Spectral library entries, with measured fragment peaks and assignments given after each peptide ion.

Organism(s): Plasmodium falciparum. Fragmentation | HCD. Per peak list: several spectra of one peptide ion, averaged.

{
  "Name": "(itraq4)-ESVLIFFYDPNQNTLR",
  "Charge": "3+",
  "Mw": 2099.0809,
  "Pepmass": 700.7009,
  "mz": [110.071, 136.076, 145.108, 175.108, 175.119, 212.103, 215.139, 243.135, 267.150, 283.144, 291.215, 361.185, 392.230, 402.248, 420.259, 421.728, 460.254, 505.315, 531.291, 545.342, 549.301, 573.338, 631.352, 661.404, 662.386, 671.385, 686.423, 745.397, 784.473, 790.450, 825.447, 833.492, 842.449, 905.472, 922.516, 954.488, 957.475, 1033.534, 1120.538, 1275.660],
  "rel_int": [13, 92, 12, 14, 20, 11, 12, 16, 10, 9, 46, 9, 22, 11, 25, 18, 37, 11, 15, 9, 35, 86, 10, 23, 23, 11, 63, 16, 8, 13, 25, 28, 100, 17, 9, 9, 17, 33, 10, 11],
  "ion": ["", "immonium Y", "cleaved tag", "", "y(1)", "PN internal", "TL internal", "", "", "", "", "b(2)", "", "", "", "y(7)²⁺", "b(3)", "", "", "a(4)", "", "b(4)", "y(5)", "", "", "", "b(5)", "y(6)", "", "", "", "b(6)", "y(7)", "y(15)-NH3²⁺", "", "", "y(8)", "", "y(9)", ""]
}
Confidence: very strong, 99%

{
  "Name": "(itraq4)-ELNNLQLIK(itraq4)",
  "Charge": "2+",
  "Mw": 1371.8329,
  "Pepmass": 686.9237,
  "mz": [110.071, 136.076, 143.102, 143.109, 145.109, 158.092, 163.119, 246.193, 257.123, 257.146, 291.214, 370.232, 380.725, 387.236, 388.269, 404.298, 451.762, 455.321, 483.315, 501.277, 506.303, 517.382, 552.337, 570.349, 587.325, 588.361, 615.321, 628.414, 642.328, 643.282, 645.442, 666.429, 669.409, 677.917, 678.413, 728.405, 758.524, 777.464, 856.464, 872.567],
  "rel_int": [10, 10, 14, 10, 27, 8, 7, 8, 13, 22, 100, 42, 8, 9, 7, 43, 13, 32, 60, 17, 7, 32, 41, 26, 8, 11, 37, 20, 8, 14, 18, 33, 12, 8, 30, 18, 11, 7, 17, 7],
  "ion": ["", "", "", "", "cleaved tag", "", "", "", "", "", "y(1)", "", "", "b(2)", "", "y(2)", "", "", "", "b(3)", "", "y(3)", "", "", "a(4)", "", "b(4)", "y(4)-NH3", "", "", "y(4)", "", "", "precursor-H2O²⁺", "precursor-NH3²⁺", "b(5)", "y(5)", "", "b(6)", "y(6)"]
}
Confidence: very strong, 99%

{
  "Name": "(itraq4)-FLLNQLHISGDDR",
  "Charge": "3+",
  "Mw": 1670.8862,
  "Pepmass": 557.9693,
  "mz": [145.109, 158.092, 175.119, 178.134, 223.156, 251.150, 273.119, 290.146, 291.215, 292.178, 329.231, 348.237, 378.247, 404.299, 405.262, 438.283, 442.315, 461.321, 462.194, 490.350, 505.798, 510.231, 513.352, 516.813, 518.346, 549.226, 566.345, 576.346, 632.389, 649.417, 662.310, 679.427, 691.879, 692.406, 702.382, 760.448, 778.493, 789.449, 799.368, 873.530],
  "rel_int": [16, 8, 45, 12, 8, 12, 9, 56, 36, 7, 8, 12, 23, 8, 20, 9, 10, 10, 6, 8, 12, 7, 20, 6, 32, 100, 7, 7, 45, 19, 82, 10, 10, 11, 8, 45, 7, 7, 42, 25],
  "ion": ["cleaved tag", "y(1)-NH3", "y(1)", "", "LH-CO internal", "LH internal", "y(2)-NH3", "y(2)", "", "b(1)", "", "", "", "", "b(2)", "", "", "", "y(4)", "a(3)", "b(7)²⁺", "", "", "", "b(3)", "y(5)", "", "", "b(4)", "", "y(6)", "", "b(11)²⁺", "", "", "b(5)", "", "", "y(7)", "b(6)"]
}
Confidence: very strong, 99%

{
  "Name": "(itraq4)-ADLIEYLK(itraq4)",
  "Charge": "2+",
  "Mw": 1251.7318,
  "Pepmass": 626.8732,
  "mz": [110.071, 127.086, 129.102, 136.076, 145.108, 159.092, 163.119, 175.119, 188.150, 201.123, 216.146, 228.182, 229.118, 243.133, 246.193, 259.188, 291.215, 301.199, 331.173, 362.252, 388.267, 402.247, 404.299, 416.262, 444.257, 454.279, 477.279, 499.311, 529.347, 557.342, 567.362, 617.869, 678.395, 686.384, 696.405, 809.489, 849.448, 922.573, 1037.599, 1108.636],
  "rel_int": [8, 3, 4, 15, 28, 2, 2, 5, 12, 3, 12, 6, 3, 6, 6, 5, 99, 3, 100, 5, 2, 3, 46, 13, 57, 2, 2, 3, 6, 19, 32, 3, 10, 24, 29, 14, 5, 8, 4, 7],
  "ion": ["", "", "", "immonium Y", "cleaved tag", "", "", "", "a(1)", "DL-CO internal", "b(1)", "", "DL internal", "IE internal", "", "", "y(1)", "", "b(2)", "", "", "", "y(2)", "a(3)", "b(3)", "", "", "", "a(4)", "b(4)", "y(3)", "precursor-H2O²⁺", "y(4)-H2O", "b(5)", "y(4)", "y(5)", "b(6)", "y(6)", "y(7)", ""]
}
Confidence: very strong, 99%

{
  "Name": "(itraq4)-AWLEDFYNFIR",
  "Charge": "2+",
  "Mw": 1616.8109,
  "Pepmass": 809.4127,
  "mz": [110.071, 129.102, 136.076, 145.108, 145.113, 158.092, 159.092, 175.119, 183.149, 188.150, 215.139, 216.146, 228.134, 233.165, 271.177, 272.176, 278.113, 288.203, 291.215, 374.232, 402.225, 404.300, 418.246, 425.182, 435.272, 487.315, 515.310, 532.287, 549.314, 644.353, 712.377, 759.379, 800.915, 859.446, 906.448, 974.472, 1103.515, 1216.600, 1402.678, 1473.715],
  "rel_int": [15, 9, 37, 51, 18, 12, 17, 65, 11, 45, 9, 71, 9, 9, 11, 9, 11, 9, 44, 10, 47, 12, 8, 12, 10, 15, 28, 12, 12, 17, 15, 36, 8, 100, 17, 49, 61, 58, 44, 52],
  "ion": ["", "", "immonium Y", "cleaved tag", "", "y(1)-NH3", "immonium W", "y(1)", "", "a(1)", "", "b(1)", "", "", "y(2)-NH3", "", "YN internal", "y(2)", "", "a(2)", "b(2)", "", "y(3)-NH3", "FYN internal", "y(3)", "a(3)", "b(3)", "y(4)-NH3", "y(4)", "b(4)", "y(5)", "b(5)", "", "y(6)", "b(6)", "y(7)", "y(8)", "y(9)", "y(10)", ""]
}
Confidence: very strong, 99%